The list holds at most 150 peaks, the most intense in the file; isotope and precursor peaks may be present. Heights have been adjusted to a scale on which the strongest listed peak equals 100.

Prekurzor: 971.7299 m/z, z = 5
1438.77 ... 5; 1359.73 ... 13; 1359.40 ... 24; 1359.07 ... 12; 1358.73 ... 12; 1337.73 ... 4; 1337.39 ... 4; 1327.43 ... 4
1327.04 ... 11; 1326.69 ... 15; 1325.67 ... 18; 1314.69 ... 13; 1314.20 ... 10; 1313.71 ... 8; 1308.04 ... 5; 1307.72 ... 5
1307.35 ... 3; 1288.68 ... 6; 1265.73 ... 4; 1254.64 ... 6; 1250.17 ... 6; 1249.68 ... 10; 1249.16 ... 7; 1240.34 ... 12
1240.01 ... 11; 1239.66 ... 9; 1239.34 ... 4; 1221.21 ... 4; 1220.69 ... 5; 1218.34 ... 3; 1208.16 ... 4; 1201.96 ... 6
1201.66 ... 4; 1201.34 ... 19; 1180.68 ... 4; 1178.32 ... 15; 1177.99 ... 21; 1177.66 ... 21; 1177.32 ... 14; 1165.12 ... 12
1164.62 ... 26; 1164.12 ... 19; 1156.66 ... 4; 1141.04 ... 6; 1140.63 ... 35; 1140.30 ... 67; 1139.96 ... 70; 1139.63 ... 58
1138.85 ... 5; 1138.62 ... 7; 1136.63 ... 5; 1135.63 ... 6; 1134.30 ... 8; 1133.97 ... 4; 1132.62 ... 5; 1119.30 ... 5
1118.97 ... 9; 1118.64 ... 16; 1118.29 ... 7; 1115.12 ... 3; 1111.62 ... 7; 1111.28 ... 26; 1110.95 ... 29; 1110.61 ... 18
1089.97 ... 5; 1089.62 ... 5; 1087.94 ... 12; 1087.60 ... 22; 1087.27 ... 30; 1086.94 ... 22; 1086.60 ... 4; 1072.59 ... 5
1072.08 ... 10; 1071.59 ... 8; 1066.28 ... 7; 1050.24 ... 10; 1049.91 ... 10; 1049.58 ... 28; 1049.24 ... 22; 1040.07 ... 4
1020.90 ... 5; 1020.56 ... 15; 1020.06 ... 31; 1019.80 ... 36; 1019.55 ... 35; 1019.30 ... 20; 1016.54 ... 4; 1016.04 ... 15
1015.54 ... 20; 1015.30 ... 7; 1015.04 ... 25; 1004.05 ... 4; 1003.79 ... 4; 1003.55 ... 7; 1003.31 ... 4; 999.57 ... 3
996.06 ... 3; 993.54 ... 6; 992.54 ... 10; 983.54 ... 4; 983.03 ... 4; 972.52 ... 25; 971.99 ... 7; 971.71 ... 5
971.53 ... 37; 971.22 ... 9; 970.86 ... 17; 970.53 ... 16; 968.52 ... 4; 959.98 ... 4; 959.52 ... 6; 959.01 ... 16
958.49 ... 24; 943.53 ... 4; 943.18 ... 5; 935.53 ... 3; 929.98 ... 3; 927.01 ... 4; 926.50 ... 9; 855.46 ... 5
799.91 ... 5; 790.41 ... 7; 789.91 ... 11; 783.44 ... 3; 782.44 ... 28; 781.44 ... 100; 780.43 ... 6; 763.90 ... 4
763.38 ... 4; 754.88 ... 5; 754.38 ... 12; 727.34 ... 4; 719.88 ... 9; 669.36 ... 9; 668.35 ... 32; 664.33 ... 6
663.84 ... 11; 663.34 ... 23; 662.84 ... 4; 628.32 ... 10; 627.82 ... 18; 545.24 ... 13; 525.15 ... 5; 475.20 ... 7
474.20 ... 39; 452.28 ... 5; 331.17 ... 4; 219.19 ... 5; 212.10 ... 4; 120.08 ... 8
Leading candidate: [iTRAQ8plex]-FTDIPGGFDALSAISK[iTRAQ8plex]EGLGQIIGFIFFLEM[Oxidation]IM[Oxidation]RPIGGR
Match confidence: confident, 99%
Calculated mass: 4853.6114 Da; Precursor mass error: +0.4 ppm; Matched intensity: 51%; Measured neutral mass: 4853.613 Da; Order not shown by the fragments: T2-D3, P5-G6, S15-K16, F25-I26, F27-R39
Matched peaks:
781.44 b4
1139.63 b8
474.20 int PGGFD
1140.63 b8 M+1
668.35 b3
1087.27 y26^3 M+1
1110.95 y27^3 M+1
1049.58 y25^3 M+1
782.44 b4 M+1
1111.28 y27^3 M+2
1164.62 y20^2 M+1
1015.04 y17^2
1359.40 y35^3 M+2
958.49 y16^2
1049.24 y25^3
1087.60 y26^3 M+2
1086.94 y26^3
1177.66 y29^3 M+1
1177.99 y29^3 M+2
1015.54 y17^2 M+1
1164.12 y20^2
1325.67 b10
1110.61 y27^3
1016.04 y17^2 M+2
1178.32 y29^3 M+3
1177.32 y29^3
545.24 int PGGFDA
1359.73 y35^3 M+3
1165.12 y20^2 M+2
1358.73 y35^3
1087.94 y26^3 M+3
1359.07 y35^3 M+1
1049.91 y25^3 M+2
992.54 b7
1050.24 y25^3 M+3
669.36 b3 M+1
926.50 y16-64^2
1313.71 y23^2
1071.59 y18^2
1249.16 y22^2
1111.62 y27^3 M+3
475.20 int PGGFD M+1
1254.64 b9
1135.63 y19^2
993.54 b7 M+1
1438.77 b11
1220.69 y21^2
452.28 b1
799.91 y13^2
983.03 y17-64^2
927.01 y16-64^2 M+1
1239.34 y31^3
212.10 int PGG
1208.16 b18^2
1016.54 y17^2 M+3
783.44 b4 M+2
929.98 y15^2
1115.12 b16^2
935.53 b6
1307.35 y33^3

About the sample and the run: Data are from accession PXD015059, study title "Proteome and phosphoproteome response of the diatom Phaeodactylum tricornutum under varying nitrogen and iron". The biological source of the sample is Phaeodactylum tricornutum. The diatom Phaeodactylum tricornutum was grown under varying iron levels over a diel cycle, or under short-term nitrogen changes with different nitrogen sources. The proteome and phosphoproteome were profiled with iTRAQ labelling to find phosphorylation changes tied to nutrient status. The sample: material: cells. Protein cleavage by trypsin. The instrument was LTQ Orbitrap Velos.